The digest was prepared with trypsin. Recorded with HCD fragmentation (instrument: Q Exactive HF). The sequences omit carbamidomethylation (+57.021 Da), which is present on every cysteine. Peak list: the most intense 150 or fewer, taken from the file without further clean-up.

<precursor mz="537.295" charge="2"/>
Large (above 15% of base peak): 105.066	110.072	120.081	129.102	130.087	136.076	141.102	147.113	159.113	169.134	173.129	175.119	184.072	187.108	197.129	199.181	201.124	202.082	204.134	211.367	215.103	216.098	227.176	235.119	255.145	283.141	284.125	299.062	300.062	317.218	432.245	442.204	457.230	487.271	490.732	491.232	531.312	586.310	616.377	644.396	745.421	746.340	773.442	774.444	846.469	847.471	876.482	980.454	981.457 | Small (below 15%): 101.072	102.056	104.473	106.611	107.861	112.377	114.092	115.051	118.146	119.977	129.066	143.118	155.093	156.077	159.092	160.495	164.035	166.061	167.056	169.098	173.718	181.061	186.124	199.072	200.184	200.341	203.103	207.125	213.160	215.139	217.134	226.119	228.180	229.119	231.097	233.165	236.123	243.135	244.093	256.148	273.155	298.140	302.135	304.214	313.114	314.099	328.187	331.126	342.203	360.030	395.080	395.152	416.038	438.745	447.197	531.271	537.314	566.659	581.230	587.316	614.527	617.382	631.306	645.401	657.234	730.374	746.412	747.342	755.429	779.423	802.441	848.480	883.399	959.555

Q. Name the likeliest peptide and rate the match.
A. GGSVELVDIGK
Assignment confidence: near certain

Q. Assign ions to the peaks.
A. 102.06 immonium E, 115.05 b2, 129.10 y1-H2O, 130.09 y1-NH3, 147.11 y1, 184.07 b3-H2O, 186.12 y2-H2O, 187.11 y2-NH3, 202.08 b3, 204.13 y2, 283.14 b4-H2O, 317.22 y3, 328.19 internal-LVD, 342.20 internal-VEL, 432.25 y4, 457.23 internal-ELVD, 531.31 y5, 644.40 y6, 645.40 y6 isotope, 755.43 y7-H2O, 773.44 y7, 774.44 y7 isotope

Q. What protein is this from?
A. Cytosolic non-specific dipeptidase (CNDP2, Q96KP4), residues 56 to 66.